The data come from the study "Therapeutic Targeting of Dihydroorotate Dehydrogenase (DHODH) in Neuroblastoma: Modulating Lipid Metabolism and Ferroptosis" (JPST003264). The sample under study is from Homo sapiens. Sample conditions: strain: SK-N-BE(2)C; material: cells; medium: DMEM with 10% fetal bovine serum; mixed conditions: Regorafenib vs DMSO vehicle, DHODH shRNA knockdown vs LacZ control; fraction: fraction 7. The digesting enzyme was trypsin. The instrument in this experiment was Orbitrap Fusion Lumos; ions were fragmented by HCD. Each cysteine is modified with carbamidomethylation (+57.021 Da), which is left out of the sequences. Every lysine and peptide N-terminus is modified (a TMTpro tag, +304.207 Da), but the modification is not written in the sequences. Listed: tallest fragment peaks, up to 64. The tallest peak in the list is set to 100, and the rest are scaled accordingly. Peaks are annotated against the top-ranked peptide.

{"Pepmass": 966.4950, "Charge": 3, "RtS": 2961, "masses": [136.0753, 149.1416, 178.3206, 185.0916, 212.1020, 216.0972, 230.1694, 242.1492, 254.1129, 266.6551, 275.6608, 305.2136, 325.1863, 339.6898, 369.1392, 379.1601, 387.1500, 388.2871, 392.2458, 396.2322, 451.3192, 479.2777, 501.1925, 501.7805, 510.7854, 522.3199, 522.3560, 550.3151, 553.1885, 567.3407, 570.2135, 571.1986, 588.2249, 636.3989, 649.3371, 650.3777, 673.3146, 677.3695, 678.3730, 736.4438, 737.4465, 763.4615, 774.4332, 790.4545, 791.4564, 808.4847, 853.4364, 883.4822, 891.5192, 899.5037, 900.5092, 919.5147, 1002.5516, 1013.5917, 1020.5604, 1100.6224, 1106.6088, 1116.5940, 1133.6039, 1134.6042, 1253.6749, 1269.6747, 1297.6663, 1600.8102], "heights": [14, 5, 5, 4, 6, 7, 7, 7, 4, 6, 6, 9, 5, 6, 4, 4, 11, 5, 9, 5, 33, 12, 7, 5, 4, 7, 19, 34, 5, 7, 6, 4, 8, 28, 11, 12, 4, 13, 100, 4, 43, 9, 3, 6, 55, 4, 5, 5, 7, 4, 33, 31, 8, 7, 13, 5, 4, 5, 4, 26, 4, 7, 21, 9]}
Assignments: 451.3192: y1 | 522.3560: y2 | 636.3989: y3 | 737.4465: y4 | 900.5092: y5 | 1013.5917: y6 | 1100.6224: y7 | 1600.8102: y12 | 392.2458: b1 | 479.2777: b2 | 550.3151: b3 | 678.3730: b4 | 791.4564: b5 | 919.5147: b6 | 1020.5604: b7 | 1134.6042: b8 | 1297.6663: b9 | 883.4822: y5-NH3 | 774.4332: b5-NH3 | 1002.5516: b7-H2O | 1116.5940: b8-H2O | 522.3199: a3 | 650.3777: a4 | 763.4615: a5 | 891.5192: a6 | 1106.6088: a8 | 1269.6747: a9 | 185.0916: int PS | 216.0972: int TN | 242.1492: int QL | 379.1601: int TNY | 387.1500: int PSSD | 501.1925: int PSSDN | 588.2249: int PSSDNS | 136.0753: imm. Y | 305.2136: cleaved tag
Suggested sequence: SSAQLQTNYPSSDNSLYTNAK
Match confidence: very strong
Alternatives: nothing close
Modified residues: only the fixed ones | Formula: C112[13C]14H199N29[15N]4O44 | Calculated mass: 2896.4700 Da | Bond coverage: 16 of 20 | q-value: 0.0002 | Taxon: Homo sapiens | Order taken from the database: P10-N14